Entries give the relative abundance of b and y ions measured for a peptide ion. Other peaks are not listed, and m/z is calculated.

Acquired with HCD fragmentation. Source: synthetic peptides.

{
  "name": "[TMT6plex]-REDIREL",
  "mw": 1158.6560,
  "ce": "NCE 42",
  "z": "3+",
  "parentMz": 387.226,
  "data": [[132.10, 8, "y1"], [193.64, 12, "b1²⁺"], [258.16, 7, "b2²⁺"], [315.67, 100, "b3²⁺"], [372.22, 5, "b4²⁺"], [386.27, 2, "b1"], [417.25, 41, "y3"], [530.33, 18, "y4"], [630.34, 5, "b3"], [645.36, 2, "y5"], [743.42, 2, "b4"], [774.40, 2, "y6"]]
}

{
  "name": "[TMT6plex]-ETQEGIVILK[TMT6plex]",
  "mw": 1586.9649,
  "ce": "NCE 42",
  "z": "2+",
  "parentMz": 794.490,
  "data": [[359.21, 52, "b1"], [376.28, 100, "y1"], [460.26, 31, "b2"], [489.36, 59, "y2"], [588.32, 26, "b3"], [602.44, 37, "y3"], [701.51, 23, "y4"], [717.36, 30, "b4"], [774.38, 68, "b5"], [814.60, 3, "y5"], [871.62, 13, "y6"], [887.47, 56, "b6"], [986.54, 43, "b7"], [1000.66, 6, "y7"], [1099.62, 13, "b8"], [1212.70, 4, "b9"], [1229.77, 4, "y9"]]
}

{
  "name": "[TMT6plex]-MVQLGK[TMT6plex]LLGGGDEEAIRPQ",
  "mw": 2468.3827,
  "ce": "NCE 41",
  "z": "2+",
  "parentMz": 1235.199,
  "data": [[147.08, 13, "y1"], [244.13, 49, "y2"], [361.21, 100, "b1"], [460.28, 60, "b2"], [584.35, 36, "y5"], [588.34, 81, "b3"], [701.42, 25, "b4"], [713.39, 24, "y6"], [758.44, 16, "b5"], [814.48, 20, "b12²⁺"], [842.44, 63, "y7"], [943.53, 17, "b14²⁺"], [957.46, 5, "y8"], [979.05, 12, "b15²⁺"], [1071.51, 7, "y10"], [1115.70, 31, "b6"], [1128.53, 20, "y11"], [1228.79, 14, "b7"], [1241.61, 14, "y12"], [1354.70, 11, "y13"], [1882.06, 6, "y16"]]
}

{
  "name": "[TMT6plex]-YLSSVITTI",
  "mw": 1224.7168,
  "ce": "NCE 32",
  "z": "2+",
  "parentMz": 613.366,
  "data": [[132.10, 9, "y1"], [233.15, 32, "y2"], [334.20, 7, "y3"], [393.23, 4, "b1"], [506.32, 6, "b2"], [593.35, 6, "b3"], [680.38, 41, "b4"], [779.45, 100, "b5"], [892.53, 53, "b6"], [993.58, 15, "b7"]]
}

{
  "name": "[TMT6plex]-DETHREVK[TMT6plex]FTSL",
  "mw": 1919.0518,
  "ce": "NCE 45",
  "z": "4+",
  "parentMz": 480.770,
  "data": [[110.07, 100, "imm(H)"], [132.10, 82, "y1"], [219.13, 45, "y2"], [290.15, 8, "b5³⁺"], [333.17, 20, "b6³⁺"], [345.20, 80, "b1"], [356.68, 8, "b4²⁺"], [366.19, 5, "b7³⁺"], [434.73, 20, "b5²⁺"], [474.24, 43, "b2"], [485.28, 54, "b8³⁺"], [499.25, 23, "b6²⁺"], [525.96, 6, "y11³⁺"], [534.30, 10, "b9³⁺"], [548.78, 9, "b7²⁺"], [567.98, 3, "b10³⁺"], [575.29, 25, "b3"], [712.35, 7, "b4"], [1096.56, 2, "b7"]]
}

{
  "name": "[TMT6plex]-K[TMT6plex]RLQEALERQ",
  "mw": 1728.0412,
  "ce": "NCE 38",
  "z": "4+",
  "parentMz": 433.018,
  "data": [[147.08, 100, "y1"], [248.51, 18, "b2³⁺"], [294.22, 13, "b1²⁺"], [303.18, 31, "y2"], [328.90, 11, "b4³⁺"], [371.91, 60, "b5³⁺"], [395.59, 71, "b6³⁺"], [428.81, 62, "b3²⁺"], [432.22, 62, "y3"], [476.30, 100, "b8³⁺"], [545.30, 71, "y4"], [557.36, 49, "b5²⁺"], [592.88, 60, "b6²⁺"], [616.34, 49, "y5"], [649.42, 24, "b7²⁺"], [745.38, 18, "y6"]]
}

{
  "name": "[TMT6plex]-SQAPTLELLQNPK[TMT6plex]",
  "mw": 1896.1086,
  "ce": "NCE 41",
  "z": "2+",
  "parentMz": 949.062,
  "data": [[317.20, 44, "b1"], [376.28, 30, "y1"], [445.26, 84, "b2"], [473.33, 100, "y2"], [516.30, 60, "b3"], [587.37, 13, "y3"], [613.35, 4, "b4"], [714.40, 24, "b5"], [715.43, 10, "y4"], [827.48, 18, "b6"], [828.51, 8, "y5"], [941.60, 3, "y6"], [956.53, 42, "b7"], [1069.61, 17, "b8"], [1182.69, 6, "b9"], [1183.72, 2, "y8"], [1310.75, 2, "b10"], [1381.83, 1, "y10"], [1424.79, 1, "b11"]]
}

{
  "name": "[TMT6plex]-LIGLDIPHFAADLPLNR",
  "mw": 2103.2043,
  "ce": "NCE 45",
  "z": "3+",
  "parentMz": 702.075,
  "data": [[175.12, 11, "y1"], [289.16, 2, "y2"], [343.25, 25, "b1"], [402.25, 1, "y3"], [456.34, 14, "b2"], [499.30, 12, "y4"], [513.36, 20, "b3"], [544.84, 1, "b8²⁺"], [612.38, 37, "y5"], [626.44, 10, "b4"], [727.41, 2, "y6"], [741.47, 100, "b5"], [798.45, 3, "y7"], [854.55, 17, "b6"], [869.48, 10, "y8"], [1016.55, 9, "y9"], [1153.61, 2, "y10"], [1250.66, 2, "y11"]]
}

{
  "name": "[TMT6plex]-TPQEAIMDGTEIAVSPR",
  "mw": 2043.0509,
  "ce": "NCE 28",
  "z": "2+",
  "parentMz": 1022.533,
  "data": [[175.12, 4, "y1"], [272.17, 10, "y2"], [331.22, 100, "b1"], [359.20, 14, "y3"], [458.27, 5, "y4"], [529.31, 8, "y5"], [556.33, 5, "b3"], [642.39, 13, "y6"], [685.37, 22, "b4"], [756.41, 10, "b5"], [771.44, 4, "y7"], [857.43, 40, "y16²⁺"], [869.49, 17, "b6"], [929.51, 80, "y9"], [1000.53, 50, "b7"], [1044.53, 10, "y10"], [1115.56, 53, "b8"], [1175.57, 21, "y11"], [1288.66, 12, "y12"], [1359.69, 15, "y13"], [1402.67, 7, "b11"], [1488.74, 6, "y14"], [1713.85, 34, "y16"]]
}

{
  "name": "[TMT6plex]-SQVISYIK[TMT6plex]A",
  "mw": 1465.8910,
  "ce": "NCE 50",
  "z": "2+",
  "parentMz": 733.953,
  "data": [[317.20, 59, "b1"], [445.26, 100, "b2"], [447.31, 16, "y2"], [544.33, 44, "b3"], [560.40, 4, "y3"], [657.41, 16, "b4"], [723.46, 2, "y4"], [744.45, 13, "b5"], [810.49, 2, "y5"]]
}